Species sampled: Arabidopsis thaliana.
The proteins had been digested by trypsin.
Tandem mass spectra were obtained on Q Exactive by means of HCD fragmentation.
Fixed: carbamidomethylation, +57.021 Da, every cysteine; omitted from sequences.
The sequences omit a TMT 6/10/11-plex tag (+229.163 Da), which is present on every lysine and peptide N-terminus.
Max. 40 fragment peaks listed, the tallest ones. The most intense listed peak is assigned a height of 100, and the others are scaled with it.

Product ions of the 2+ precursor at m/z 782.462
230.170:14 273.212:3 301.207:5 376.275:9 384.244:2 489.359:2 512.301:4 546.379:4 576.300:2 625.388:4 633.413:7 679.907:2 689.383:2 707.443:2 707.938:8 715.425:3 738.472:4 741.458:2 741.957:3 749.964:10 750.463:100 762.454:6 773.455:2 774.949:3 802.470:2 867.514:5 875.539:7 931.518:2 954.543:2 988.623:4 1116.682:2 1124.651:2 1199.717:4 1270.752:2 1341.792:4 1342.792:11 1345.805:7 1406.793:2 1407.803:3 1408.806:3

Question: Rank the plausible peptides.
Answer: {"AM[Oxidation]QLLESGLK": 0.99}

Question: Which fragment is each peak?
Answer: 376.275 y1 +K, 489.359 y2 +L, 546.379 y3 +G, 633.413 y4 +S, 762.454 y5 +E, 875.539 y6 +L, 988.623 y7 +L, 1116.682 y8 +Q, 301.207 b1 +A, 576.300 b3 +M[Oxidation]Q, 689.383 b4 +L, 802.470 b5 +L, 931.518 b6 +E, 1199.717 y9-CH4SO, 384.244 b2-CH4SO, 512.301 b3-CH4SO, 625.388 b4-CH4SO, 738.472 b5-CH4SO, 867.514 b6-CH4SO, 954.543 b7-CH4SO, 1124.651 b9-CH4SO, 273.212 a1, 750.463 precursor-CH4SO^2+, 773.455 precursor-H2O^2+, 230.170 intact tag

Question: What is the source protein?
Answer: Large ribosomal subunit protein uL5z (RPL11A, P42795), residues 78 to 87; it is shared, with other genes numbering 5.

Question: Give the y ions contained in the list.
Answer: y1, y2, y3, y4, y5, y6, y7 and y8.

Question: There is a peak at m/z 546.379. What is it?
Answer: The annotation at m/z 546.379 is y3, which stands for the last 3 residues (GLK), charge 1+.

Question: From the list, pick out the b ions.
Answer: b1, b3, b4, b5 and b6.